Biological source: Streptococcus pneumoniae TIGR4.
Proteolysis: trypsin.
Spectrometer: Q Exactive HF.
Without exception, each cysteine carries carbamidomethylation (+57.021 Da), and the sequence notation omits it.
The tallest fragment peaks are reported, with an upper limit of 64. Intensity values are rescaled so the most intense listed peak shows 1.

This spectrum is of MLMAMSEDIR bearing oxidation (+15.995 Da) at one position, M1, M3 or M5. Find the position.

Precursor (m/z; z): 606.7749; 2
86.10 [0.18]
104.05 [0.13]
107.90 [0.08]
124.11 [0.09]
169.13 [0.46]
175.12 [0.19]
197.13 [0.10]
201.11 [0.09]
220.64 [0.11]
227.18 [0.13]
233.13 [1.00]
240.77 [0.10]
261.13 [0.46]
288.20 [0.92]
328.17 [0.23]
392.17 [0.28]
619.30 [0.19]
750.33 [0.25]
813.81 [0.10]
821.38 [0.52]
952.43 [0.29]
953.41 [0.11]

M1 is the modified position, so the peptide reads M(ox)LMAMSEDIR. Localization to M1 is in line with b2 at 261.13 and y8 at 952.43; localization to M3 is not. The evidence from b2 at 261.13, y7 at 821.38 and y8 at 952.43 fits M1 and not M5.

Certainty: firm
Peak identities: 175.12 y1, 288.20 y2, 619.30 y5, 750.33 y6, 821.38 y7, 952.43 y8, 261.13 b2, 392.17 b3, 197.13 b2-CH4SO, 328.17 b3-CH4SO, 233.13 a2, 86.10 L/I immonium, 104.05 M immonium